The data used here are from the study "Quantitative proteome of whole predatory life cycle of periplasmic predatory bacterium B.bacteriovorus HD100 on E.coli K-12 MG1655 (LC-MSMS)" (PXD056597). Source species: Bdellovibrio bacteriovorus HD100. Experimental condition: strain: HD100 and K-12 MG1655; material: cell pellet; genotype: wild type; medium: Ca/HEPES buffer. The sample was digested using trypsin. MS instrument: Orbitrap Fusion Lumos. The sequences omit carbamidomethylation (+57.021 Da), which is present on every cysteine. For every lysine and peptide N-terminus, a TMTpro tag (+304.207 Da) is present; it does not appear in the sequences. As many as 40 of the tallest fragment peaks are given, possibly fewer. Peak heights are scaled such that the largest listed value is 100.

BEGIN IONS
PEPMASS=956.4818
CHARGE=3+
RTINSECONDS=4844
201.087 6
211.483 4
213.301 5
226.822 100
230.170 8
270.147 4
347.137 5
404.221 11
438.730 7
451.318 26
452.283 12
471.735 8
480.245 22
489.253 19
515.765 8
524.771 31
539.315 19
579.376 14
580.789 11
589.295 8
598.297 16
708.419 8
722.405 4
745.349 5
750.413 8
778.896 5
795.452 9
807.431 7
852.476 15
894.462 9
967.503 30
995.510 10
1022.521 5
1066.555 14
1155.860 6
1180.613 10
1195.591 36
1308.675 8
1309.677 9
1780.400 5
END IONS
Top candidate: FSPNGSTAEIFTMNVDGSEQK, probability 0.99
PTMs: only the fixed ones
Chemical formula: C112[13C]14H197N27[15N]4O42S
Precursor error: -2.4 ppm
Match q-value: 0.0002
Protein: Component of the Tol biopolymer transport system (Bd2053, Q6MLF8)
Species: Bdellovibrio bacteriovorus
Precursor neutral mass: 2866.424 Da
Order taken from the database: P3-N4, F11-M13, N14-V15
What each peak is: y1 (451.318); y2 (579.376); y3 (708.419); y4 (795.452); y5 (852.476); y6 (967.503); y8 (1180.613); b1 (452.283); b2 (539.315); b4 (750.413); b5 (807.431); b6 (894.462); b7 (995.510); b8 (1066.555); b9 (1195.591); b10 (1308.675); int. AE (201.087); int. TMN (347.137); b10 isotope (1309.677)